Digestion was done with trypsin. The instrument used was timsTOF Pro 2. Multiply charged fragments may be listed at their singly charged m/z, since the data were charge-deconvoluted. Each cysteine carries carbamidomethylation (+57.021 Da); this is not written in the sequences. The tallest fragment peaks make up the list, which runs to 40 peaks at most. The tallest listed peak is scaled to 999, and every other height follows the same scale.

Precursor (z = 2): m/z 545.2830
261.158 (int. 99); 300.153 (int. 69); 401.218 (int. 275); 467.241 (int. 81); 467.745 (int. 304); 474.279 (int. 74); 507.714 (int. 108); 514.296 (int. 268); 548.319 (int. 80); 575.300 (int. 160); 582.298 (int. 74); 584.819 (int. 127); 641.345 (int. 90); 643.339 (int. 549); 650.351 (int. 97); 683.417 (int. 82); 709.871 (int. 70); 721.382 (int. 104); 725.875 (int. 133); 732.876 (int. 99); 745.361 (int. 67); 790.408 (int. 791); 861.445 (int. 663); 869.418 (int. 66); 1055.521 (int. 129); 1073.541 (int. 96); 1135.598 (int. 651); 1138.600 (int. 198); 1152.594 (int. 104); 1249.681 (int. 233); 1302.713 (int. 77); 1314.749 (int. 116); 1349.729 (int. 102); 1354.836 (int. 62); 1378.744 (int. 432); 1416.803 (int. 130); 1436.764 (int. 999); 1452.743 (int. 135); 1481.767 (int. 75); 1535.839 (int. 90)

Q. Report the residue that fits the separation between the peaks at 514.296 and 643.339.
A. Between the peaks lies a gap of 129.043, matching glutamate (E), for which the residue mass is 129.043.

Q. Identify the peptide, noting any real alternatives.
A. DLAFEIPER [99%]

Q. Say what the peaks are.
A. 790.41 y(6), 861.45 y(7), 643.34 y(5), 401.22 y(3), 514.30 y(4), 300.15 b(3)